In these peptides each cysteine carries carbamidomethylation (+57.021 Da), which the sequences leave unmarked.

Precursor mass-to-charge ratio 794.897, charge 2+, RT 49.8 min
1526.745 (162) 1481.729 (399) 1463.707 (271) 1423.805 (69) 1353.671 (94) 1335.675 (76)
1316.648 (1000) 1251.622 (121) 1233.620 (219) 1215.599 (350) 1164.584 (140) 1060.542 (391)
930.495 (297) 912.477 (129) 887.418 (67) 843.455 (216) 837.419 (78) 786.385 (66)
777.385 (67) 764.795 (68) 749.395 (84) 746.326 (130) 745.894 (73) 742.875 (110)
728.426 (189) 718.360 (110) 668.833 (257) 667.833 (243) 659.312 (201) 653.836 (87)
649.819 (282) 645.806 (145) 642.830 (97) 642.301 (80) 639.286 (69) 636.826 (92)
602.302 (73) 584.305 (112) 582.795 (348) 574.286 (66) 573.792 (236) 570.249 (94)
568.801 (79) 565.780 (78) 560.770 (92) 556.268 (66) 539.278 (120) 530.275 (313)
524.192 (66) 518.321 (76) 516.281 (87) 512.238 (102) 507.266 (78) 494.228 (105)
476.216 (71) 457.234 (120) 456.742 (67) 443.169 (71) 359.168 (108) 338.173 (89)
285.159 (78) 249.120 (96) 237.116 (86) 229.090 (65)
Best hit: NTLKSALDSFSSTFA (confidence 80%)
Ions assigned: 338.173 y3, 512.238 y5, 659.312 y6, 746.326 y7, 728.426 b7, 843.455 b8, 930.495 b9, 539.278 b10(2+), 1164.584 b11, 582.795 b11(2+), 1251.622 b12, 494.228 y5-H2O, 912.477 b9-H2O, 456.742 b9-H2O(2+), 457.234 b9-NH3(2+), 1060.542 b10-NH3, 530.275 b10-H2O(2+), 573.792 b11-H2O(2+), 574.286 b11-NH3(2+), 1233.620 b12-H2O, 667.833 b13-H2O(2+), 1481.729 b14-H2O, 786.385 p-NH3(2+)

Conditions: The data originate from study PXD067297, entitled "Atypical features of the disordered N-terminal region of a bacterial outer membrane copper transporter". Organism(s): Caulobacter vibrioides NA1000. Recorded for this sample: strain: NA1000; medium: PYE. The enzyme used for digestion was trypsin. MS/MS acquired on timsTOF Pro.